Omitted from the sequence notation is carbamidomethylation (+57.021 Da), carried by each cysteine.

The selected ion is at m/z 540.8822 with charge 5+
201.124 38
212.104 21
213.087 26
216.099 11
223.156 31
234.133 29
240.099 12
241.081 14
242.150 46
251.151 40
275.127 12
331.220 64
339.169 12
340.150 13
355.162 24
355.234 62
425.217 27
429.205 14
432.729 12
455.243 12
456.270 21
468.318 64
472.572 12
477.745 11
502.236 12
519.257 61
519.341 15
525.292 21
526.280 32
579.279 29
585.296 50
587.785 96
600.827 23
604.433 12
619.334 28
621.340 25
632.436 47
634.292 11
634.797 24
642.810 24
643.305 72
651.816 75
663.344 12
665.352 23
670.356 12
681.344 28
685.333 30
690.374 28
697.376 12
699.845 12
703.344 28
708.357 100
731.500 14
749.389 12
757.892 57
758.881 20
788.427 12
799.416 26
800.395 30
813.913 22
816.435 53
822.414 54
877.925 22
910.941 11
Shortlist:
* NEKFPSLLQEVLQGYHHHPDRR (fairly high, 90%)
Modified residues: none
Molecular formula: C120H182N38O34
Theoretical neutral mass: 2699.3681 Da
Mass error: +2.4 ppm
Share of listed intensity explained: 62%
Bond coverage: 10 of 21
Protein: Transcription factor 20 (TCF20, Q9UGU0)
Position in protein: 746-767
Residues whose order the peaks leave open: N1-F4, P5-S6, L8-Q9, G14-Y15, H16-D20
Peak labels:
201.124 38 internal SL
212.104 21 unassigned
213.087 26 internal PD
216.099 11 a2
223.156 31 unassigned
234.133 29 unassigned
240.099 12 unassigned
241.081 14 unassigned
242.150 46 internal LQ
251.151 40 unassigned
275.127 12 internal HH
331.220 64 y2
339.169 12 unassigned
340.150 13 unassigned
355.162 24 b3-NH3
355.234 62 internal LLQ
425.217 27 unassigned
429.205 14 unassigned
432.729 12 unassigned
455.243 12 unassigned
456.270 21 unassigned
468.318 64 unassigned
472.572 12 y11+++
477.745 11 y7++
502.236 12 b4-NH3
519.257 61 b4
519.341 15 unassigned
525.292 21 y4-H2O
526.280 32 y4-NH3
579.279 29 unassigned
585.296 50 b10-NH3++
587.785 96 y9++
600.827 23 unassigned
604.433 12 unassigned
619.334 28 unassigned
621.340 25 unassigned
632.436 47 unassigned
634.292 11 unassigned
634.797 24 unassigned
642.810 24 y10-H2O++
643.305 72 y10-NH3++
651.816 75 y10++
663.344 12 unassigned
665.352 23 unassigned
670.356 12 unassigned
681.344 28 unassigned
685.333 30 b6-H2O
690.374 28 unassigned
697.376 12 unassigned
699.845 12 y11-NH3++
703.344 28 b6
708.357 100 y11++
731.500 14 unassigned
749.389 12 unassigned
757.892 57 y12++
758.881 20 unassigned
788.427 12 a7
799.416 26 y6-H2O
800.395 30 y6-NH3
813.913 22 unassigned
816.435 53 b7
822.414 54 y13++
877.925 22 y14-NH3++
910.941 11 unassigned

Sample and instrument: This sample is of Homo sapiens origin. Conditions of this sample: material: cultured colon cancer cells; method: Q Exactive LC-MS/MS. The protease here was trypsin. Fragmentation method: HCD.